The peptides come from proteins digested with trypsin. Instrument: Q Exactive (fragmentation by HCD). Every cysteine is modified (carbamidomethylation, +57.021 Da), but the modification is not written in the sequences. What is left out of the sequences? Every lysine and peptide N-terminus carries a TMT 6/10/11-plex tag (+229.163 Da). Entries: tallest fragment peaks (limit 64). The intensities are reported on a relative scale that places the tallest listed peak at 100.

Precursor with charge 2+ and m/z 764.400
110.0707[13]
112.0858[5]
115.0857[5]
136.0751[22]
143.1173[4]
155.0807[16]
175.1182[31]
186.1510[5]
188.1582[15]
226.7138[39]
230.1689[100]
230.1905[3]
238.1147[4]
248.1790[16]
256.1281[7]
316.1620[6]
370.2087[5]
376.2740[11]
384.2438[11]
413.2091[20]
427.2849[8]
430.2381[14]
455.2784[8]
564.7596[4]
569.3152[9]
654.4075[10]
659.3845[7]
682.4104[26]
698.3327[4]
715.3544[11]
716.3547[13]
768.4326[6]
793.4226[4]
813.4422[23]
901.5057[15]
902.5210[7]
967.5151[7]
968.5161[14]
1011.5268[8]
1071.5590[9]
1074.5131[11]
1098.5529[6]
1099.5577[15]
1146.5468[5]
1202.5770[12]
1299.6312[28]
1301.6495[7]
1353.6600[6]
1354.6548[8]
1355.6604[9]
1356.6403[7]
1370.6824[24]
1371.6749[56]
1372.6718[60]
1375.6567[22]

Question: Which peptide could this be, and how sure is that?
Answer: PGAGGLMPGMPGTR - 99%

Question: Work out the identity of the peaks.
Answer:
ion	m/z
immonium R-NH3	112.0858
y1	175.1182
intact tag	230.1689
PGT-H2O internal	238.1147
PGT internal	256.1281
y3-NH3	316.1620
b2	384.2438
y4-NH3	413.2091
a3	427.2849
y4	430.2381
b3	455.2784
b5	569.3152
a6	654.4075
b6	682.4104
y7-NH3	698.3327
y7	715.3544
b7	813.4422
b9	967.5151
b10	1098.5529
b13	1353.6600
b13 iso1	1354.6548
b13 iso2	1355.6604

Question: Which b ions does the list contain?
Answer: b2, b3, b5, b6, b7, b9, b10 and b13.

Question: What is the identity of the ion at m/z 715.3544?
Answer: The annotation at m/z 715.3544 is y7, which stands for the last 7 residues (PGMPGTR), charge 1+.